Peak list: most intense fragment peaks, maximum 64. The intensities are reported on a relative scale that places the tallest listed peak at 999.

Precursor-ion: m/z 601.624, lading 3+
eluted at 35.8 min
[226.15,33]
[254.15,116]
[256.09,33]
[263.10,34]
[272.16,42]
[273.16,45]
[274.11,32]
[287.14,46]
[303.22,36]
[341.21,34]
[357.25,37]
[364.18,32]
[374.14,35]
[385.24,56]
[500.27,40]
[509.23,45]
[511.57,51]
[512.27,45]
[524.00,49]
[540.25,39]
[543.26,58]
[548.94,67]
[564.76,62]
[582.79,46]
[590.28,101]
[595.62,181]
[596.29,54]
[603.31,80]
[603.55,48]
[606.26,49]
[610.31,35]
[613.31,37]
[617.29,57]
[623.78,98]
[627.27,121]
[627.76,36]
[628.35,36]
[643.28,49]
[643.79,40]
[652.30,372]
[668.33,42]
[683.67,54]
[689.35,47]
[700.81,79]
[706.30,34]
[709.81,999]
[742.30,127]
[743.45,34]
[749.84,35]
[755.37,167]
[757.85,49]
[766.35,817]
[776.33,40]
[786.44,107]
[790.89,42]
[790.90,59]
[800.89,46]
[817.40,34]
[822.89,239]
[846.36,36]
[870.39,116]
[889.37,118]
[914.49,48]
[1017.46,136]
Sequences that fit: {"GTLIDGTQFDSSYDRK": "secure, 99%"}
Modified residues: none; Molecular formula: C77H119N21O29; Theoretical neutral mass: 1801.8483 Da; Share of listed intensity explained: 64%; Precursor neutral mass: 1801.850 Da; Residues whose order the peaks leave open: G1-T2, T7-Q8, S12-D14, R15-K16
Assigned peaks: [(709.81, "y12 2+"), (766.35, "y13 2+"), (652.30, "y11 2+"), (822.89, "y14 2+"), (595.62, "p-H2O 3+"), (755.37, "y6"), (1017.46, "y8"), (870.39, "y7"), (254.15, "b3-H2O"), (623.78, "y10 2+"), (700.81, "y12-H2O 2+"), (548.94, "y14 3+"), (564.76, "y9-NH3 2+"), (385.24, "b4"), (757.85, "y13-NH3 2+"), (509.23, "y8 2+"), (272.16, "b3"), (668.33, "y5"), (500.27, "b5"), (643.79, "y11-NH3 2+"), (357.25, "a4"), (303.22, "y2"), (263.10, "FD internal")]

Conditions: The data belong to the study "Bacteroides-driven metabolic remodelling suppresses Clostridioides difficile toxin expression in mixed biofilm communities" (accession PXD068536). Biological source: Phocaeicola dorei CL02T00C15. Biofilms in SAB+ medium under anaerobic conditions; tryptic digestion; label-free nanoLC (C18 PepSep) coupled to timsTOF Pro in DDA-PASEF mode. Experimental condition: strain: CL02T00C15; medium: SAB+ broth. The protease used was trypsin. Spectra from timsTOF Pro.